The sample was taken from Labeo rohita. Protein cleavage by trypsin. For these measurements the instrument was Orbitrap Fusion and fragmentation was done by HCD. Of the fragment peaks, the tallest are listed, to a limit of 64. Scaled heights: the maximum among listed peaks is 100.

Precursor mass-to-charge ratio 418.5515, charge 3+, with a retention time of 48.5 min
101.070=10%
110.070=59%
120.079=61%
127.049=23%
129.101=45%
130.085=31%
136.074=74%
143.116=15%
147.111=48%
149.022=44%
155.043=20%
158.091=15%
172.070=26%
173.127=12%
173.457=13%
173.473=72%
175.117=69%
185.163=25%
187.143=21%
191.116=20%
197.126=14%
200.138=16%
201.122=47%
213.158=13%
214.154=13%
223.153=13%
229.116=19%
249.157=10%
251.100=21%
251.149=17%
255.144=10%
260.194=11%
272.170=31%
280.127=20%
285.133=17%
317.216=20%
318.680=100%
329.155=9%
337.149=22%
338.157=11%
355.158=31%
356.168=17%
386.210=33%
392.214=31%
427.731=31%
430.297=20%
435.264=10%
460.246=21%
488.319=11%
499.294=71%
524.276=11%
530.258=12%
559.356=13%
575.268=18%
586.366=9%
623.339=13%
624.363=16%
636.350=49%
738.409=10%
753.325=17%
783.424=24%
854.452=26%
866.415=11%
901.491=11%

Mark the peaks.
y1 175.117; y2 272.170; y3 386.210; y4 499.294; y5 636.350; y5²⁺ 318.680; y6 783.424; y6²⁺ 392.214; y7 854.452; y7²⁺ 427.731; b2 172.070; y1-NH3 158.091; y2-NH3 255.144; b2-NH3 155.043; internal AFH 356.168; immonium H 110.070; immonium F 120.079

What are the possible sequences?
{"GNDIAFHLNPR": "secure, 99%"}

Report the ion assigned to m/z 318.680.
The peak at m/z 318.680 is assigned to y5²⁺, which represents the last 5 residues (HLNPR), charge 2+.

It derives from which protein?
Galectin (ROHU_020150, A0A498N3M1), residues 165 to 175.

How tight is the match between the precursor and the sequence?
Theory gives m/z 418.5510; the error is then +1.1 ppm.